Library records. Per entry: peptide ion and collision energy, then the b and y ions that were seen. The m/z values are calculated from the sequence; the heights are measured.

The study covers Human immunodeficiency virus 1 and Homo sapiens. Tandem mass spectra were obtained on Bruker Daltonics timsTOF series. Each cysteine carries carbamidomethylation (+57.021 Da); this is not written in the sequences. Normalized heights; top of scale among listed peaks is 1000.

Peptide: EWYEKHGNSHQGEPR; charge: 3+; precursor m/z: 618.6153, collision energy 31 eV
1118.509, 556 "y10+" | 981.450, 432 "y9+" | 924.428, 407 "y8+" | 791.837, 457 "b13++" | 769.858, 407 "y13++" | 736.330, 444 "b5+" | 723.353, 407 "y6+" | 688.327, 802 "y12++" |
634.776, 593 "b10++" | 623.805, 667 "y11++" | 586.294, 444 "y5+" | 559.758, 716 "y10++" | 491.228, 432 "y9++" | 479.193, 494 "b3+" | 458.236, 519 "y4+" | 316.129, 802 "b2+" |
272.172, 1000 "y2+"

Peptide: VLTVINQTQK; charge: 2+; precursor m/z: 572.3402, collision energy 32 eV
1044.605, 274 "y9+" | 931.521, 558 "y8+" | 830.473, 389 "y7+" | 731.405, 1000 "y6+" | 618.321, 239 "y5+" | 504.278, 257 "y4+" | 413.276, 460 "b4+" | 376.219, 292 "y3+" |
314.207, 274 "b3+" | 275.171, 522 "y2+" | 213.160, 310 "b2+"

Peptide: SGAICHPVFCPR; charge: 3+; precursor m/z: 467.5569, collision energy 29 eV
1072.482, 97 "y8+" | 912.451, 168 "y7+" | 775.392, 1000 "y6+" | 678.339, 106 "y5+" | 657.316, 214 "y11++" | 628.805, 86 "y10++" | 626.271, 52 "b6+" | 593.286, 162 "y9++" |
579.271, 333 "y4+" | 536.744, 158 "y8++" | 456.729, 84 "y7++" | 432.202, 196 "y3+" | 388.200, 84 "y6++" | 329.182, 71 "b4+" | 313.639, 65 "b6++" | 290.139, 74 "y4++" |
272.172, 89 "y2+" | 216.098, 140 "b3+"

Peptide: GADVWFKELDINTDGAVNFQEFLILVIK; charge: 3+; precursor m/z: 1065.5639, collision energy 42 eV
1533.904, 292 "y13+" | 1489.732, 389 "b13+" | 1468.247, 301 "b26++" | 1462.867, 248 "y12+" | 1426.765, 327 "y24++" | 1418.713, 381 "b25++" | 1363.798, 327 "y11+" | 1274.642, 283 "b11+" |
1249.755, 363 "y10+" | 1196.144, 345 "y21++" | 1175.553, 221 "b21++" | 1161.557, 327 "b10+" | 1111.032, 221 "b20++" | 1102.687, 274 "y9+" | 1047.002, 221 "b19++" | 1046.531, 425 "b9+" |
1017.567, 389 "y18++" | 974.628, 203 "y8+" | 973.468, 345 "b18++" | 961.025, 381 "y17++" | 916.447, 389 "b17++" | 904.004, 1000 "y16++" | 866.912, 974 "b16++" | 831.394, 389 "b15++" |
802.883, 327 "b14++" | 745.370, 389 "b13++" | 731.937, 221 "y12++" | 698.517, 345 "y6+" | 694.846, 221 "b12++" | 682.403, 442 "y11++" | 676.309, 363 "b6+" | 585.433, 283 "y5+" |
529.241, 265 "b5+" | 472.349, 469 "y4+" | 359.265, 389 "y3+" | 343.161, 310 "b4+" | 260.197, 487 "y2+"

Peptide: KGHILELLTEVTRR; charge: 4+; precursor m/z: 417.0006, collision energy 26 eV
874.510, 336 "y7+" | 761.426, 397 "y6+" | 671.906, 634 "y11++" | 660.379, 397 "y5+" | 615.364, 878 "y10++" | 558.822, 1000 "y9++" | 549.351, 267 "b5+" | 531.336, 267 "y4+" |
494.301, 641 "y8++" | 437.759, 611 "y7++" | 436.267, 382 "b4+" | 432.268, 313 "y3+" | 381.217, 626 "y6++" | 339.700, 321 "b6++" | 323.183, 252 "b3+" | 275.179, 557 "b5++"

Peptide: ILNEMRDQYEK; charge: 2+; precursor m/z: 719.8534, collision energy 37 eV
1325.615, 703 "y10+" | 1292.594, 527 "b10+" | 1212.531, 459 "y9+" | 1163.551, 432 "b9+" | 1098.488, 432 "y8+" | 1000.488, 554 "b8+" | 969.446, 811 "y7+" | 872.429, 648 "b7+" |
838.405, 784 "y6+" | 682.304, 459 "y5+" | 601.301, 446 "b5+" | 567.277, 703 "y4+" | 470.261, 595 "b4+" | 439.219, 757 "y3+" | 341.218, 432 "b3+" | 276.155, 959 "y2+" |
227.175, 1000 "b2+"

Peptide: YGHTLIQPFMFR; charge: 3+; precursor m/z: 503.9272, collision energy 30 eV
697.349, 293 "y5+" | 685.367, 380 "b6+" | 668.331, 359 "b11++" | 600.296, 598 "y4+" | 572.283, 1000 "b5+" | 459.199, 696 "b4+" | 453.228, 478 "y3+" | 358.151, 424 "b3+"

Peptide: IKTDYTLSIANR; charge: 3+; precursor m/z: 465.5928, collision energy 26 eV
1153.585, 403 "y10+" | 922.488, 377 "b8+" | 722.372, 506 "b6+" | 673.399, 624 "y6+" | 621.324, 403 "b5+" | 560.315, 1000 "y5+" | 473.283, 416 "y4+" | 360.199, 520 "y3+" |
289.162, 468 "y2+"

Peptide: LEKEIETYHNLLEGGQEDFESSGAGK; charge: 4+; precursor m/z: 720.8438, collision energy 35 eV
1257.611, 162 "b10+" | 1255.570, 107 "y23++" | 1211.517, 136 "y12+" | 1188.056, 154 "b20++" | 1143.568, 154 "b9+" | 1123.534, 202 "b19++" | 1050.000, 323 "b18++" | 1026.438, 180 "y10+" |
992.487, 140 "b17++" | 927.965, 198 "b16++" | 897.395, 471 "y9+" | 863.936, 239 "b15++" | 843.446, 107 "b7+" | 835.425, 316 "b14++" | 812.378, 276 "y16++" | 806.914, 360 "b13++" |
782.368, 691 "y8+" | 742.398, 276 "b6+" | 742.393, 309 "b12++" | 699.294, 154 "y14++" | 685.851, 500 "b11++" | 635.299, 1000 "y7+" | 634.773, 213 "y13++" | 629.309, 386 "b10++" |
613.356, 287 "b5+" | 577.752, 254 "y11++" | 572.288, 184 "b9++" | 506.257, 588 "y6+" | 500.271, 198 "b4+" | 449.201, 132 "y9++" | 419.225, 353 "y5+" | 391.688, 184 "y8++" |
371.229, 118 "b3+" | 332.193, 257 "y4+" | 243.134, 224 "b2+" | 204.134, 239 "y2+"

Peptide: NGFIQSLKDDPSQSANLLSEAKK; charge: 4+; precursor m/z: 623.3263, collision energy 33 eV
1275.690, 381 "y12+" | 1188.658, 381 "y11+" | 1118.548, 263 "b10+" | 1060.600, 356 "y10+" | 1030.037, 381 "y19++" | 973.568, 313 "y9+" | 966.008, 831 "y18++" | 964.989, 313 "b18++" |
902.531, 712 "y8+" | 865.950, 373 "y16++" | 788.488, 381 "y7+" | 760.399, 424 "b7+" | 759.365, 381 "b14++" | 715.849, 297 "b13++" | 686.875, 1000 "y13++" | 675.404, 500 "y6+" |
651.820, 746 "b12++" | 647.315, 381 "b6+" | 638.349, 839 "y12++" | 594.833, 424 "y11++" | 562.320, 796 "y5+" | 560.283, 627 "b5+" | 559.777, 542 "b10++" | 530.803, 661 "y10++" |
475.287, 610 "y4+" | 451.769, 491 "y8++" | 432.224, 280 "b4+" | 394.747, 390 "y7++" | 346.245, 568 "y3+" | 338.205, 263 "y6++" | 319.140, 652 "b3+"

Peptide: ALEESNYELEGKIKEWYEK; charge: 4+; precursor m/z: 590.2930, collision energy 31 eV
1180.636, 600 "y9+" | 1178.521, 492 "b10+" | 1123.615, 508 "y8+" | 1087.518, 369 "y17++" | 1022.997, 461 "y16++" | 995.520, 385 "y7+" | 960.473, 446 "b16++" | 958.475, 708 "y15++" |
914.959, 554 "y14++" | 882.436, 585 "y6+" | 857.938, 646 "y13++" | 807.352, 431 "b7+" | 776.406, 1000 "y12++" | 754.341, 861 "y5+" | 711.885, 585 "y11++" | 682.322, 461 "b12++" |
655.343, 769 "y10++" | 644.289, 646 "b6+" | 625.298, 615 "y4+" | 590.822, 954 "y9++" | 562.311, 538 "y8++" | 498.263, 661 "y7++" | 441.721, 739 "y6++" | 439.219, 508 "y3+"

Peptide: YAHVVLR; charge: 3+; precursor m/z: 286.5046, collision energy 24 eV
623.399, 270 "y5+" | 486.340, 1000 "y4+" | 387.271, 480 "y3+" | 372.167, 310 "b3+" | 288.203, 560 "y2+"